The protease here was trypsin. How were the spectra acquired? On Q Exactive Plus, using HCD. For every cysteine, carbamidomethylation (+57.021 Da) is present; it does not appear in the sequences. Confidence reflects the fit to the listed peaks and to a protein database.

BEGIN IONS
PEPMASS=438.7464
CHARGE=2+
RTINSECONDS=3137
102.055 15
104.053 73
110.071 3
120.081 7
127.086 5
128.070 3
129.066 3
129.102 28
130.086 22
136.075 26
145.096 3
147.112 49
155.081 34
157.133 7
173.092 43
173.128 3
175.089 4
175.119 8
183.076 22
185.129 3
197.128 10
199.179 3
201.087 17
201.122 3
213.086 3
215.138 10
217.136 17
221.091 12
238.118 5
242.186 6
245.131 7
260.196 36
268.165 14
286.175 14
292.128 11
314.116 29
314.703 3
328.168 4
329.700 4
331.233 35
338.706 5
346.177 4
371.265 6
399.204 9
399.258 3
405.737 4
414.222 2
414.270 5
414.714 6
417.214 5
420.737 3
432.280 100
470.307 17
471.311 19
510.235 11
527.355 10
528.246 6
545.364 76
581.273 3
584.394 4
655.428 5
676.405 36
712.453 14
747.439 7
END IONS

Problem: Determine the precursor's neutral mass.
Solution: That works out to 875.478 Da: (m/z − 1.00728) × 2.

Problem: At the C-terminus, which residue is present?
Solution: Lysine, symbol K.

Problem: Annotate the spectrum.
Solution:
* 147.112 = y1
* 260.196 = y2
* 331.233 = y3
* 432.280 = y4
* 545.364 = y5
* 676.405 = y6
* 338.706 = y6(2+)
* 747.439 = y7
* 201.087 = b2
* 129.102 = y1-H2O
* 130.086 = y1-NH3
* 242.186 = y2-H2O
* 414.270 = y4-H2O
* 527.355 = y5-H2O
* 329.700 = y6-H2O(2+)
* 183.076 = b2-H2O
* 314.116 = b3-H2O
* 528.246 = b5-H2O
* 102.055 = a1
* 173.092 = a2
* 157.133 = internal-AL-CO
* 185.129 = internal-AL
* 197.128 = internal-LT-H2O
* 215.138 = internal-LT
* 217.136 = internal-ML-CO
* 245.131 = internal-ML
* 268.165 = internal-LTA-H2O
* 286.175 = internal-LTA
* 328.168 = internal-MLT-H2O
* 346.177 = internal-MLT
* 399.258 = internal-LTAL
* 417.214 = internal-AMLT
* 104.053 = immonium M

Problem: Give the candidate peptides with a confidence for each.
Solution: EAMLTALK
How sure: 99%
Lower-ranked matches: none

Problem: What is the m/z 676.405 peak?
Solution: At m/z 676.405: y6, corresponding to the last 6 residues (MLTALK), charge 1+.